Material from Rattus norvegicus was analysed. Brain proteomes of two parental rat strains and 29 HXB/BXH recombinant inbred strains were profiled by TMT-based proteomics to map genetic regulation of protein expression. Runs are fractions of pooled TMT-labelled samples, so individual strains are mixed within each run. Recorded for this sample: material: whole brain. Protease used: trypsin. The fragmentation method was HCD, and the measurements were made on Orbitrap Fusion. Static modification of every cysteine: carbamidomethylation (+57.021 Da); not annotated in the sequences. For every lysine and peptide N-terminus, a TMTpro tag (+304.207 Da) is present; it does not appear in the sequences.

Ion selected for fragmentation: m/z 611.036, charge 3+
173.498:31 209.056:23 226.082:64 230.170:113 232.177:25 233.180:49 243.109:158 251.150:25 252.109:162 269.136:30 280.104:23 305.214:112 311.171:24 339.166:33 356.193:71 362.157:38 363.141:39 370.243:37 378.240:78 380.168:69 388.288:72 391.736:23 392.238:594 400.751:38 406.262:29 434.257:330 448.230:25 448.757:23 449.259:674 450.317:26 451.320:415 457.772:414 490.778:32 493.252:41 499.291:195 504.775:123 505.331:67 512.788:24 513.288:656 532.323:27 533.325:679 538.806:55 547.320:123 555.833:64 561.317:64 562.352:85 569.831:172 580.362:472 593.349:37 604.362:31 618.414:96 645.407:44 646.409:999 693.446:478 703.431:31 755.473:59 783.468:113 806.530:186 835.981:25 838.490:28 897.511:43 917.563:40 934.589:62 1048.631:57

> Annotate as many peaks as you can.
ion	m/z
y1	451.320
y2	580.362
y3	693.446
y4	806.530
y5	934.589
y6	1048.631
y7²⁺	593.349
b1	434.257
b2	533.325
b3	646.409
b4	783.468
b4²⁺	392.238
b5	897.511
b5²⁺	449.259
b6²⁺	513.288
b7²⁺	569.831
y2-H2O	562.352
y5-NH3	917.563
b6-NH3²⁺	504.775
b7-NH3²⁺	561.317
a1	406.262
a2	505.331
a3	618.414
a4	755.473
internal NQ	243.109
internal IH	251.150
internal HN	252.109
internal NQL	356.193
internal HNQ	380.168
internal IHNQ	493.252
whole tag	305.214

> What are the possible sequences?
EVIHNQLLEK 0.99

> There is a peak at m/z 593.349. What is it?
The signal at m/z 593.349 is annotated y7²⁺: the last 7 residues (HNQLLEK), charge 2+.